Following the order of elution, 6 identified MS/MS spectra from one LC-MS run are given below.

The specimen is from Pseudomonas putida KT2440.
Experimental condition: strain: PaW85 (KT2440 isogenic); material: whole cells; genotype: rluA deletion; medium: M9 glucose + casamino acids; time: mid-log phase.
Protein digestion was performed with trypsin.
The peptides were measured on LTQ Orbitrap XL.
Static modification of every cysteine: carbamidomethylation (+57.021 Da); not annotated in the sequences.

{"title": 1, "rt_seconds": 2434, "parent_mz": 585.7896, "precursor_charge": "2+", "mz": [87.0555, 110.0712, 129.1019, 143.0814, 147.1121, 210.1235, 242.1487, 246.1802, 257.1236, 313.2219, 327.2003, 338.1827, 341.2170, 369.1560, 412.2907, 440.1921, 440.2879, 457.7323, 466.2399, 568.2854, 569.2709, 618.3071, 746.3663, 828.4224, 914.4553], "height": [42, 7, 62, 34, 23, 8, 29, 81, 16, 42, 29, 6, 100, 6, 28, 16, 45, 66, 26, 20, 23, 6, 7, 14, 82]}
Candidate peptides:
#1 AANPAQAEEAAK	0.90
Modifications: none | Cleavages seen: 5 of 11
Explained peaks:
- 147.1121: y1+ +K
- 618.3071: y6+
- 746.3663: y7+ +Q
- 914.4553: y9+ +PA
- 457.7323: y9++
- 143.0814: b2+ +AA
- 257.1236: b3+ +N
- 129.1019: y1-H2O+
- 87.0555: immonium N

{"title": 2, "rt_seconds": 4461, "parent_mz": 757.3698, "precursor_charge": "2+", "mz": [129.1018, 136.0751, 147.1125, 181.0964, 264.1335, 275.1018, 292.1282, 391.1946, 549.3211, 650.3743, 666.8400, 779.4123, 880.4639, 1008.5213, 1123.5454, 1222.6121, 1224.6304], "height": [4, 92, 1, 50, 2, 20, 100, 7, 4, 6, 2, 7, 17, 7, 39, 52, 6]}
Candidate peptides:
#1 YQVDQTETSTTLK	0.99
Modifications: none | Cleavages seen: 8 of 12
Explained peaks:
- 147.1125: y1+ +K
- 549.3211: y5+
- 650.3743: y6+ +T
- 779.4123: y7+ +E
- 880.4639: y8+ +T
- 1008.5213: y9+ +Q
- 1123.5454: y10+ +D
- 1222.6121: y11+ +V
- 292.1282: b2+ +YQ
- 391.1946: b3+ +V
- 129.1018: y1-H2O+
- 666.8400: y12-H2O++
- 275.1018: b2-NH3+
- 264.1335: a2+
- 136.0751: immonium Y

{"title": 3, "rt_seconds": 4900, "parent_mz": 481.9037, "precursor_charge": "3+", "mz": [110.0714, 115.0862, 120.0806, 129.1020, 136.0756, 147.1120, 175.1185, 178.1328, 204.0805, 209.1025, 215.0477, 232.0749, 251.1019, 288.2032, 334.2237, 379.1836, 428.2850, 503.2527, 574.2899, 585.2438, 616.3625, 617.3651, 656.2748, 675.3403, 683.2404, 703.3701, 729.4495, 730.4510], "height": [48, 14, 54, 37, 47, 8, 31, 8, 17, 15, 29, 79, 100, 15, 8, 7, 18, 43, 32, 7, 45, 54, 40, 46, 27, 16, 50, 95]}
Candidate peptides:
#1 AHFNDALTAAQER	0.99
Modifications: none | Cleavages seen: 7 of 12
Explained peaks:
- 175.1185: y1+ +R
- 503.2527: y4+ +AQE
- 574.2899: y5+ +A
- 675.3403: y6+ +T
- 209.1025: b2+ +AH
- 585.2438: b5+ +FND
- 656.2748: b6+ +A
- 110.0714: immonium H
- 120.0806: immonium F

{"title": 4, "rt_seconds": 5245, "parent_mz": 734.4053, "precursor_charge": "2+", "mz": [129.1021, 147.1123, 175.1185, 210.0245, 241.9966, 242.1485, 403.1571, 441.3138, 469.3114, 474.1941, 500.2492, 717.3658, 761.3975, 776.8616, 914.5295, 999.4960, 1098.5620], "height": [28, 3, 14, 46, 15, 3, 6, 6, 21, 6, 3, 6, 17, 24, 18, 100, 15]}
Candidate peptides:
#1 KLQVPAHLGYGER	0.90
Modifications: none | Cleavages seen: 3 of 12
Explained peaks:
- 175.1185: y1+ +R
- 999.4960: y9+
- 500.2492: y9++
- 1098.5620: y10+ +V
- 469.3114: b4+
- 441.3138: a4+
- 242.1485: int(LQ)

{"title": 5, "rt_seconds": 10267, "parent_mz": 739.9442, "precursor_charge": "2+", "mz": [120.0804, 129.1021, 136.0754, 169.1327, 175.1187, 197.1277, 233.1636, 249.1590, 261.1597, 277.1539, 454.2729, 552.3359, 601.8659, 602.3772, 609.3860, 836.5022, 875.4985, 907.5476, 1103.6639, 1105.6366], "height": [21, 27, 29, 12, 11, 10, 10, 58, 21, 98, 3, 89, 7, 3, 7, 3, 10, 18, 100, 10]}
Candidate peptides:
#1 LYVPVANLHLIAR	0.99
Modifications: none | Cleavages seen: 6 of 12
Explained peaks:
- 175.1187: y1+ +R
- 609.3860: y5+
- 836.5022: y7+ +NL
- 907.5476: y8+ +A
- 454.2729: y8++
- 1103.6639: y10+ +PV
- 552.3359: y10++
- 601.8659: y11++ +V
- 277.1539: b2+ +LY
- 249.1590: a2+
- 169.1327: int(VP-CO)
- 197.1277: int(VP)
- 136.0754: immonium Y

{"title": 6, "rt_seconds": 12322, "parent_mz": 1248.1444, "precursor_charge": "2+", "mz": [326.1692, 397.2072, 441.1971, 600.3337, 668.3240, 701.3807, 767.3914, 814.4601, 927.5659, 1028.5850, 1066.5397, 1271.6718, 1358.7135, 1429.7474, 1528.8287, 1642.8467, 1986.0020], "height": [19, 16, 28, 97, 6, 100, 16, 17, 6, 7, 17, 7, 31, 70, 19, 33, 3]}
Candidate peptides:
#1 ADLPIDDLNVASNETLITPDQLK	0.99
Modifications: none | Cleavages seen: 11 of 22
Explained peaks:
- 600.3337: y5+
- 701.3807: y6+ +T
- 814.4601: y7+ +I
- 1028.5850: y9+ +TL
- 1271.6718: y11+ +NE
- 1358.7135: y12+ +S
- 1429.7474: y13+ +A
- 1528.8287: y14+ +V
- 1642.8467: y15+ +N
- 1986.0020: y18+ +DDL
- 397.2072: b4+
- 1066.5397: b10+
- 326.1692: int(DLP)
- 441.1971: int(PIDD)
- 668.3240: int(PIDDLN)